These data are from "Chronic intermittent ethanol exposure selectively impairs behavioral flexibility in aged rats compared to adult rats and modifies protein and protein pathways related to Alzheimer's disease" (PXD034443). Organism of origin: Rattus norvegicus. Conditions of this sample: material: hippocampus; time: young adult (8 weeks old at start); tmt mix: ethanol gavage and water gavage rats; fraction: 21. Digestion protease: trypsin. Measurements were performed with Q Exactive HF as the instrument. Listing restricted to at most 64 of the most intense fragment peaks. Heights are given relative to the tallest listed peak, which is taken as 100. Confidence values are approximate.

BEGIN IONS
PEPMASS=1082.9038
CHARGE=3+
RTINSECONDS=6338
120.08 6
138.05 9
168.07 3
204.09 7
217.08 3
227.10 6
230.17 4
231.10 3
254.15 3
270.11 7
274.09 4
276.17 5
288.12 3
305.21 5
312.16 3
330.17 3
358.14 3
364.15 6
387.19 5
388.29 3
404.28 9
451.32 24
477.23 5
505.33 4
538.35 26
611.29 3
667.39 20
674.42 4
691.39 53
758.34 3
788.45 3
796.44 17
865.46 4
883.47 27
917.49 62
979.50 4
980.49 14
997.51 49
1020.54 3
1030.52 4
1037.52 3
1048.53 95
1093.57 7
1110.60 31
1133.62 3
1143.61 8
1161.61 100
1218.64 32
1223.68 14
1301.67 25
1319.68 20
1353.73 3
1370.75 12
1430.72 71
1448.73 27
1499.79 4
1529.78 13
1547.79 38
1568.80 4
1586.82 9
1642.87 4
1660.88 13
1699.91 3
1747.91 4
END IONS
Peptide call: (tmtpro)-VTGEPEMIGTEVISEFLINSEESK(tmtpro) [99%]
Modifications: a TMTpro tag on the N-terminus and a TMTpro tag on K24
Monoisotopic mass: 3245.6874 Da
Intensity explained: 94%
Bonds covered: 22 of 23
Protein's organism: Rattus norvegicus
Measured neutral mass: 3245.690 Da
Order taken from the database: G3-E4
Peak identities: 451.32 [y1], 538.35 [y2], 667.39 [y3], 796.44 [y4], 883.47 [y5], 997.51 [y6], 1110.60 [y7], 1223.68 [y8], 1370.75 [y9], 1499.79 [y10], 1586.82 [y11], 1699.91 [y12], 404.28 [b1], 505.33 [b2], 691.39 [b4], 788.45 [b5], 917.49 [b6], 1048.53 [b7], 1161.61 [b8], 1218.64 [b9], 1319.68 [b10], 1448.73 [b11], 1547.79 [b12], 1660.88 [b13], 1747.91 [b14], 865.46 [y5-H2O], 979.50 [y6-H2O], 980.49 [y6-NH3], 1093.57 [y7-NH3], 1353.73 [y9-NH3], 1030.52 [b7-H2O], 1143.61 [b8-H2O], 1301.67 [b10-H2O], 1430.72 [b11-H2O], 1529.78 [b12-H2O], 1642.87 [b13-H2O], 1020.54 [a7], 1133.62 [a8], 217.08 [SE internal], 227.10 [EP internal], 231.10 [TE internal], 270.11 [TGE-H2O internal], 288.12 [TGE internal], 312.16 [TEV-H2O internal], 330.17 [TEV internal], 358.14 [PEM internal], 364.15 [SEF internal], 387.19 [GTEV internal], 477.23 [ISEF internal], 120.08 [immonium F], 305.21 [intact tag]